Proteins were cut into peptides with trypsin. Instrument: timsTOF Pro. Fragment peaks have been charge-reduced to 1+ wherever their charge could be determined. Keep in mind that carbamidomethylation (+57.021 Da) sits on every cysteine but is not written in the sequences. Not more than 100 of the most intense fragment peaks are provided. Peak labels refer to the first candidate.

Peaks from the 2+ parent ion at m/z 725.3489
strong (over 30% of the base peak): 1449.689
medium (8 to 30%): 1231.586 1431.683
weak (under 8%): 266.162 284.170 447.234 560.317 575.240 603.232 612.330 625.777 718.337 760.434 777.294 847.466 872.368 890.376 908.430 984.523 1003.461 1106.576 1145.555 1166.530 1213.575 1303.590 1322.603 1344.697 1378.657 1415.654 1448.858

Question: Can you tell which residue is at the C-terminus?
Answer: K, that is, lysine.

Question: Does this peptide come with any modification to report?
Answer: No reportable modification.

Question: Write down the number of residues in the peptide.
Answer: A total of 12 residues.

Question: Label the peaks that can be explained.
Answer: y2+ +HK 284.170; y3+ +Y 447.234; y4+ +I 560.317; y6+ +SL 760.434; y7+ +S 847.466; y8+ +H 984.523; y10+ +SC 1231.586; y11+ +F 1378.657; b5+ 603.232; b7+ +SS 777.294; b8+ +L 890.376; b9+ +I 1003.461; b10+ +Y 1166.530; b11+ +H 1303.590; y2-H2O+ 266.162; y10-H2O+ 1213.575; b8-H2O+ 872.368; a5+ 575.240; precursor+ 1449.689

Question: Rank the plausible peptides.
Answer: AFSCHSSLIYHK (confidence 0.99)

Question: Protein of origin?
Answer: KRAB zinc finger protein 6D (Zfp640, Q8CIP9), residues 195 to 206.

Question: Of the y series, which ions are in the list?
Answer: y2, y3, y4, y6, y7, y8, y10 and y11.